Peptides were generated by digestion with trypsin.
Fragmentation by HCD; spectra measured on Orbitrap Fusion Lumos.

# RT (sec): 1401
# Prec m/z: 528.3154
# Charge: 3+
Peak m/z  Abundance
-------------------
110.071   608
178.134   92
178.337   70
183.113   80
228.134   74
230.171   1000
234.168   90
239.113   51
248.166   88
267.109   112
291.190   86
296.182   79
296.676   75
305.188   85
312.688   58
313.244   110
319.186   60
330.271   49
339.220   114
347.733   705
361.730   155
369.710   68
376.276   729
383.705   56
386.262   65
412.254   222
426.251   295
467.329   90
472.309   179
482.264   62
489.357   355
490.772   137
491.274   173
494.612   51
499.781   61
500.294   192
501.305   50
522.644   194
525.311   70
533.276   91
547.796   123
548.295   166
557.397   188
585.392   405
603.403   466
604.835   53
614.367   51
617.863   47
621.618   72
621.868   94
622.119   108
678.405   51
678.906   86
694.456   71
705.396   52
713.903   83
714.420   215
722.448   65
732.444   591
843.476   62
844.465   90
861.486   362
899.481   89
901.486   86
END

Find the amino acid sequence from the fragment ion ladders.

The precursor ion at m/z 528.3154 carries charge 3+, so its neutral mass is 1581.924 Da.

Here is the y series, read from the C-terminus and starting from water plus a proton (19.018):
y1 376.276: +357.258 = K(+229.16)
y2 489.357: +113.081 = L/I
y3 603.403: +114.046 = N
y4 732.444: +129.041 = E
y5 861.486: +129.042 = E
Beyond the last y ion, up to the whole peptide (MH+): 721.45 = an unassigned stretch

In the b series, reading runs from the N-terminus and begins at a proton (1.007):
b2 228.134: +227.127 = a gap (could be A + R, or L/I + N, or Q + V, in either order)
b3 585.392: +357.258 = K(+229.16)
b4 722.448: +137.056 = H

Sequence with mass gaps: <227.127>K[TMT6plex]HEENLK[TMT6plex]. Leu and Ile weigh the same, so both are written L.

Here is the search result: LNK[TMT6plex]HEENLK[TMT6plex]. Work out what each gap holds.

The gap of 227.127 is LN, calculated 227.127.
The peptide's calculated mass is 1581.924 Da.

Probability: 99%
Annotated peaks:
230.171: cleaved tag
376.276: y1
110.071: imm. H
732.444: y4
603.403: y3
585.392: b3
861.486: y5
489.357: y2
426.251: b5 2+
522.644: precursor-NH3 3+
557.397: a3
472.309: int NK[TMT6plex]
548.295: b7 2+ isotope
361.730: b4 2+
490.772: b6 2+
547.796: b7 2+
267.109: int HE
844.465: y5-NH3
228.134: b2
694.456: a4
722.448: b4
843.476: y5-H2O
482.264: b6-NH3 2+
499.781: y6 2+
239.113: int HE-CO
678.405: y7 2+